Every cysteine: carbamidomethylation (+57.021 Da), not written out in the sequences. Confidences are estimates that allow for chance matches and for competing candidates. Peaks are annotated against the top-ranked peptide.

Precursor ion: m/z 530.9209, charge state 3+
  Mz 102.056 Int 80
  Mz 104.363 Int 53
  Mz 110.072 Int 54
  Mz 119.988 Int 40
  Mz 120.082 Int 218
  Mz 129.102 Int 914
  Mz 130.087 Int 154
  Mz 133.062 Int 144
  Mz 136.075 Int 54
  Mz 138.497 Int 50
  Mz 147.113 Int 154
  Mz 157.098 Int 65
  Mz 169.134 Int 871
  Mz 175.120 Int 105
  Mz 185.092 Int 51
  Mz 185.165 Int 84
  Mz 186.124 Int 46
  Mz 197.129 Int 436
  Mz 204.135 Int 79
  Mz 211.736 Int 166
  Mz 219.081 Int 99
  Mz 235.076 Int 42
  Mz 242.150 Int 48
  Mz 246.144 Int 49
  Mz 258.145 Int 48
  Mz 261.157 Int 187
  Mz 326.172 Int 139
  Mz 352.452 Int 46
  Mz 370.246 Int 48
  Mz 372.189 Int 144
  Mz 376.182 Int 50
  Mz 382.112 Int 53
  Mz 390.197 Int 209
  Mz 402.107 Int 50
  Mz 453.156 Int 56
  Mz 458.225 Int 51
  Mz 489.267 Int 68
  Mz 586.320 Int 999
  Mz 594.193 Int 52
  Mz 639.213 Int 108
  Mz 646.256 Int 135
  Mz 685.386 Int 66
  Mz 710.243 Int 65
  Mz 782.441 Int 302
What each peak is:
y1+ +K 147.113
y2+ +G 204.135
y3+ +G 261.157
y4+ +E 390.197
y5+ +V 489.267
y6+ +P 586.320
y7+ +V 685.386
y8+ +P 782.441
b2+ +AM[Oxidation] 219.081
b6+ 639.213
b7+ +A 710.243
y1-H2O+ 129.102
y1-NH3+ 130.087
y2-H2O+ 186.124
y4-H2O+ 372.189
int SAV 258.145
int PVE 326.172
imm. E 102.056
Match: AM[Oxidation]MSDSAVPVPVEGGK
Match probability: 85%
Competing matches: AMM[Oxidation]SDSAVPVPVEGGK (15%)
The fragments leave the site open.
Modified residues: oxidation on M2
Formula: C66H111N17O24S2
Calculated monoisotopic mass: 1589.7429 Da
Bonds covered: 11 of 15
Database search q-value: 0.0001

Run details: The sample derives from Cupriavidus necator H16. Experimental condition: strain: Re2058/pCB113 (derived from H16); material: promoter pull-down eluate from crude protein extract; medium: mineral salts medium with canola oil and urea; treatment: promoter DNA pull-down. Protease used: trypsin. Instrument = Q Exactive HF. Where isotope peaks gave a fragment's charge, it was converted to its singly charged m/z.